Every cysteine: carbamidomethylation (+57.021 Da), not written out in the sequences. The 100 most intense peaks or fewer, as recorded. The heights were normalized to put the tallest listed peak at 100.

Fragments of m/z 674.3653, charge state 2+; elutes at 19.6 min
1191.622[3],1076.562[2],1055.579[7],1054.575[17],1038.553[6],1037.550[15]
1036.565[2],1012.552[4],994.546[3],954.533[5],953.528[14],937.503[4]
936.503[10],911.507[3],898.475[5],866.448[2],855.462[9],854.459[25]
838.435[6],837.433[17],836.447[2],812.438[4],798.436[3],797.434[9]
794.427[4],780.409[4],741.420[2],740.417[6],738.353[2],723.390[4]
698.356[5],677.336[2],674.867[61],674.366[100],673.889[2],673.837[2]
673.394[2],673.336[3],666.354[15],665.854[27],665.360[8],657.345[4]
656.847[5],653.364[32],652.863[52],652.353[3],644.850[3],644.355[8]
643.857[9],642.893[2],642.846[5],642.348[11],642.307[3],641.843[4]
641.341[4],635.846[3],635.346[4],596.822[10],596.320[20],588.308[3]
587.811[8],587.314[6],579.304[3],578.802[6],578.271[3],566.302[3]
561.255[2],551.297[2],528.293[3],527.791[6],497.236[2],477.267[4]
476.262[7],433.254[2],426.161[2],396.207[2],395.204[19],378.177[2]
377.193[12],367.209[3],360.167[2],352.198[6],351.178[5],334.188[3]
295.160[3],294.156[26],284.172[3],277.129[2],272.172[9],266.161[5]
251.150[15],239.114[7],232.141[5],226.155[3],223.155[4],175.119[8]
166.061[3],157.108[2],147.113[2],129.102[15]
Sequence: (+43.01)-LHTVGGPGSARPR
Posterior probability: 0.99
PTMs: carbamylation on the N-terminus
Intensity explained: 68%
Cleavages seen: 8 of 12
Source protein: Protein capicua homolog (CIC, Q96RK0)
Protein positions: 1250-1262
Organism: Homo sapiens
Stretches of unproven order: P7-R11
Peak annotations: 175.119 -> y1, 272.172 -> y2, 740.417 -> y7, 797.434 -> y8, 854.459 -> y9, 953.528 -> y10, 1054.575 -> y11, 527.791 -> y11++, 596.320 -> y12++, 294.156 -> b2, 395.204 -> b3, 551.297 -> b5, 1076.562 -> b11, 587.314 -> b12++, 157.108 -> y1-H2O, 723.390 -> y7-NH3, 780.409 -> y8-NH3, 836.447 -> y9-H2O, 837.433 -> y9-NH3, 936.503 -> y10-NH3, 1036.565 -> y11-H2O, 1037.550 -> y11-NH3, 587.811 -> y12-NH3++, 377.193 -> b3-H2O, 476.262 -> b4-H2O, 578.802 -> b12-NH3++, 129.102 -> a1, 266.161 -> a2, 367.209 -> a3, 665.360 -> prec-H2O++, 665.854 -> prec-NH3++, 674.366 -> prec++, 239.114 -> HT internal, 566.302 -> PGSARP internal, 295.160 -> b2 isotope, 396.207 -> b3 isotope, 477.267 -> b4-H2O isotope, 528.293 -> y11++ isotope, 579.304 -> b12-NH3++ isotope, 588.308 -> y12-NH3++ isotope, 596.822 -> y12++ isotope, 666.354 -> prec-NH3++ isotope, 674.867 -> prec++ isotope, 741.420 -> y7 isotope, 798.436 -> y8 isotope, 838.435 -> y9-NH3 isotope, 855.462 -> y9 isotope, 937.503 -> y10-NH3 isotope, 954.533 -> y10 isotope, 1038.553 -> y11-NH3 isotope, 1055.579 -> y11 isotope

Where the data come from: The analysed material came from Homo sapiens. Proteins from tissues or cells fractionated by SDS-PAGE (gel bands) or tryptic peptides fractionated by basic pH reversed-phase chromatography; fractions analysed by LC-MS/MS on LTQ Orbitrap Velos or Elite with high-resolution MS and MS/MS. Experimental condition: clinical group: histologically normal; time: adult; material: natural killer cells; extract: basic reversed-phase peptide fractionation; method: basic reversed-phase fractionation, LTQ Orbitrap Elite; fraction: 12. The peptides result from digestion with trypsin. The spectra were recorded with HCD fragmentation.